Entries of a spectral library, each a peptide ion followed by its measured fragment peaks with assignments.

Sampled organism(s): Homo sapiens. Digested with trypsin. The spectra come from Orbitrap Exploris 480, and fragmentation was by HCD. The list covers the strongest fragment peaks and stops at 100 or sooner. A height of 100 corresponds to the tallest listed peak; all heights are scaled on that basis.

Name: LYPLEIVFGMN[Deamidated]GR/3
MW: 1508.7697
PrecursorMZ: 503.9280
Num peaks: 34
120.080 100 imm. F
120.090 7
136.075 53 imm. Y
149.268 5
158.091 4 y1-NH3
172.209 5
172.267 5
172.343 7
175.118 13 y1
183.148 25 int(PL-CO)
205.096 5 int(FG)
211.143 19 int(PL)
232.139 53 y2
243.133 5 int(LE)
249.158 36 a2
277.153 9 b2
330.137 5 y3-NH3
340.184 45 int(PLE)
347.165 29 y3
425.277 5
453.264 29
478.206 13 y4
535.227 40 y5
537.222 6
552.342 8
566.348 8
598.321 5 b5-H2O
616.334 12 b5
682.295 38 y6
685.999 5
729.424 6
731.387 7
781.350 9
894.443 7 y8
Assignment confidence: 0.99